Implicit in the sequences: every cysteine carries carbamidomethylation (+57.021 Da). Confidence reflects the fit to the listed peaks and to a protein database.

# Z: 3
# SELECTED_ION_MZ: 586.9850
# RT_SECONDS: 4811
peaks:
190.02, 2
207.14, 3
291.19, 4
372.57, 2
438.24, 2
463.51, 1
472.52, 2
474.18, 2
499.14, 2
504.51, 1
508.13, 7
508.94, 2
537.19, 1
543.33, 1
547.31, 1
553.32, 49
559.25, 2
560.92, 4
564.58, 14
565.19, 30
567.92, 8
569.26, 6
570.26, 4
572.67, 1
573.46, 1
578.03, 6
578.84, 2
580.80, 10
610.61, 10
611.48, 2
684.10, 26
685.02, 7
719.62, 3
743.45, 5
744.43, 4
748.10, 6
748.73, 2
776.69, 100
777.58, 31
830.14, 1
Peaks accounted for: {"743.45": "b7", "564.58": "b11++", "569.26": "b5-H2O", "559.25": "a5"}
Sequences that fit:
* ALMRDGVAAELAEALTK	90%
PTMs: none
Elemental formula: C75H131N21O25S
Monoisotopic mass: 1757.9346 Da
Share of listed intensity explained: 7%
Bonds covered: 2 of 16
From protein: Coiled-coil domain containing 202 (Ccdc202, Q9CQ47)
Organism: Mus musculus
Observed mass: 1757.933 Da
Order taken from the database: A1-V7, A8-L11, A12-K17

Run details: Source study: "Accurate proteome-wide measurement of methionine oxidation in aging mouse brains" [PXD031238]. Source species: Mus musculus. Conditions of this sample: strain: C57BL/6; material: brain cortex. The digesting enzyme was trypsin. Recorded with CID fragmentation (instrument: Orbitrap Fusion Lumos). Fragment m/z values are accurate only to about 0.5.